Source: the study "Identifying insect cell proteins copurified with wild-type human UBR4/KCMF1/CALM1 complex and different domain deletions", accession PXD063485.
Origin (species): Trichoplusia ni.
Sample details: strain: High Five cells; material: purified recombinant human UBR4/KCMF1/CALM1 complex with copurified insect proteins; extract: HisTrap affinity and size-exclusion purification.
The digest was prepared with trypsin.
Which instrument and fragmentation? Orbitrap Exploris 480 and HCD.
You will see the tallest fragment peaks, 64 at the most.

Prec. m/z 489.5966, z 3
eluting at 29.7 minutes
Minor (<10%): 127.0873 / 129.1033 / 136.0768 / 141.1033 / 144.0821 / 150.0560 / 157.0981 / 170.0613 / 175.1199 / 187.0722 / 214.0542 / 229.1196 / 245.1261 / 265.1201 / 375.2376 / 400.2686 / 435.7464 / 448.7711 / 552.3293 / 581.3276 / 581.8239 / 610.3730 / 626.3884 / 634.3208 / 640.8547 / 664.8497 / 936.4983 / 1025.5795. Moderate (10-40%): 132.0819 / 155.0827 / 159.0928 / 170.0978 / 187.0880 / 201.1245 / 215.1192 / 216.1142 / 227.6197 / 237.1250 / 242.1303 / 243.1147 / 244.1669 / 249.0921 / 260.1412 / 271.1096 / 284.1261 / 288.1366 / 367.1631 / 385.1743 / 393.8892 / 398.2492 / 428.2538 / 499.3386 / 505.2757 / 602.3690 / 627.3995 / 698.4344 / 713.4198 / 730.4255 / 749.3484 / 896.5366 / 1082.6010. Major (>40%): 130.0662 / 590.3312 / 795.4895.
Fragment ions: y2 (244.1669), y3 (400.2686), y4 (499.3386), y5 (627.3995), y6 (698.4344), y7 (795.4895), y7 2+ (398.2492), y8 (896.5366), y8 2+ (448.7711), y9 (1025.5795), y10 (1082.6010), y11 2+ (590.3312), y11 3+ (393.8892), y12 2+ (640.8547), b2 (288.1366), y1-H2O (129.1033), y5-NH3 (610.3730), y11-H2O 2+ (581.3276), y11-NH3 2+ (581.8239), a2 (260.1412), internal PGE (284.1261), internal TPGE (385.1743), internal PAQVR (552.3293), immonium W (159.0928)
Proposed sequence: WTPGETPAQVRPK (firm, 99%)
Monoisotopic mass: 1465.7678 Da
Precursor mass error: +0.1 ppm
Protein's organism: Trichoplusia ni
Neutral mass: 1465.768 Da
Order not fixed by the main ion series: P12-K13